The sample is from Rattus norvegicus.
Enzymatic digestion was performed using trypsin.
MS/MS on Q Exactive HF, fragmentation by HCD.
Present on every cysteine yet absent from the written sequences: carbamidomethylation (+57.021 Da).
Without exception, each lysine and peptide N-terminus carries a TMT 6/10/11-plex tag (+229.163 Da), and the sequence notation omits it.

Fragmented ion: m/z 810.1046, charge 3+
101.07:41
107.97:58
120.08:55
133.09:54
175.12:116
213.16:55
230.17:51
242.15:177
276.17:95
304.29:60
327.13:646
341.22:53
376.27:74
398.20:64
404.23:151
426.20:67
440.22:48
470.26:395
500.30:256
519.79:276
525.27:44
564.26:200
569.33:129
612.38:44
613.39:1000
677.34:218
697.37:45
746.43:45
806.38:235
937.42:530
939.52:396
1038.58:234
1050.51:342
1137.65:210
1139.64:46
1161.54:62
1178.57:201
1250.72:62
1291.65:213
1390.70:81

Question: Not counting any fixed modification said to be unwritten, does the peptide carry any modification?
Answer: No modification to report.

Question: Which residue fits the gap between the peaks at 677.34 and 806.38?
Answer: The spacing comes out at 129.04. That corresponds to glutamate (E), residue mass 129.04.

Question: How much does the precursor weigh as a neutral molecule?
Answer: 2427.292 Da [(m/z − 1.00728) × 3].

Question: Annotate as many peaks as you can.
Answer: [(101.07, "imm. Q"), (175.12, "y1"), (213.16, "int(VL)"), (230.17, "tag ion"), (242.15, "int(QL)"), (276.17, "y2"), (327.13, "int(PND)"), (341.22, "int(VLQ)"), (404.23, "y4"), (426.20, "int(PNDV)"), (440.22, "int(LPND)"), (500.30, "b3"), (525.27, "int(PNDVV)"), (564.26, "y5"), (613.39, "b4"), (677.34, "y6"), (806.38, "y7"), (937.42, "y8"), (939.52, "b7"), (1038.58, "b8"), (1050.51, "y9"), (1137.65, "b9"), (1161.54, "y10-NH3"), (1178.57, "y10"), (1250.72, "b10"), (1291.65, "y11")]

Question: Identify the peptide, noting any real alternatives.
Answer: AAQLPNDVVLQIMELCGATR
Posterior probability: 0.99

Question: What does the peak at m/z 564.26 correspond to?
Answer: m/z 564.26 represents y5, namely the last 5 residues (CGATR), charge 1+.

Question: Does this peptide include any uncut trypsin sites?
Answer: No missed cleavages.